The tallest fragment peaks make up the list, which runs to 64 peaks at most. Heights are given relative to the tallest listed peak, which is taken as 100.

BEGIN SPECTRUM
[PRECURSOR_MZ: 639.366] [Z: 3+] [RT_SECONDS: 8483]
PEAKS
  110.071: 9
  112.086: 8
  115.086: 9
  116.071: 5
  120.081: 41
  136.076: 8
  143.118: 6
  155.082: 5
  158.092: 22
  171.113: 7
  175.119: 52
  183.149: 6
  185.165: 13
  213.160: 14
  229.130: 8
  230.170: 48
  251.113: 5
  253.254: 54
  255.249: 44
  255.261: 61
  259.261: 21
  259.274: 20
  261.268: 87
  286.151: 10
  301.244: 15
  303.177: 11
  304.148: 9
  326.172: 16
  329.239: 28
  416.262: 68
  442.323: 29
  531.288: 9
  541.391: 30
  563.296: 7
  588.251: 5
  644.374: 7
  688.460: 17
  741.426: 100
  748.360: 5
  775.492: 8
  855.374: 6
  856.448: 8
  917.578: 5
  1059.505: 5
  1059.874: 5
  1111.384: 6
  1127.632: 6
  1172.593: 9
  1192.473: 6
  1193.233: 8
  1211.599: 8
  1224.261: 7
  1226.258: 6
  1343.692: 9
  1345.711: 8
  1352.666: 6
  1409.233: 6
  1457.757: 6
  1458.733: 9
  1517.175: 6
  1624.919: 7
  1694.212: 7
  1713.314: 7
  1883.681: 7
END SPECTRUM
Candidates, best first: {"[TMT6plex]-VLVFSERDPLDIGAR": 0.99}
Modified residues: a TMT 6/10/11-plex tag on the N-terminus; Formula: C83[13C]4H143N22[15N]O25; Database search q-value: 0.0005; Protein match: Apple domain-containing protein (MGAL_10B049696, A0A8B6CCQ6); Position in protein: 1317-1331; Species: Mytilus galloprovincialis; Precursor neutral mass: 1915.076 Da; Order taken from the database: E6-R7, G13-A14
What each peak is: R-17 immonium = 112.086 | F immonium = 120.081 | internal IG-28 = 143.118 | y1-17 = 158.092 | internal IG = 171.113 | y1 = 175.119 | internal LV-28 = 185.165 | internal LV = 213.160 | y2-17 = 229.130 | intact tag = 230.170 | y3-17 = 286.151 | a1 = 301.244 | y3 = 303.177 | internal DPL = 326.172 | b1 = 329.239 | y4 = 416.262 | b2 = 442.323 | y5 = 531.288 | b3 = 541.391 | y6 = 644.374 | b4 = 688.460 | y7 = 741.426 | b5 = 775.492 | y8 = 856.448 | y11-17 = 1211.599

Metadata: The sample was obtained from Mytilus galloprovincialis. Recorded for this sample: run type: fraction series; material: hemocytes; tmt mix: 5 control and 5 Vibrio splendidus infected pools; fraction: high pH fraction 6. Digestion: trypsin. Instrument of acquisition: LTQ Orbitrap Elite.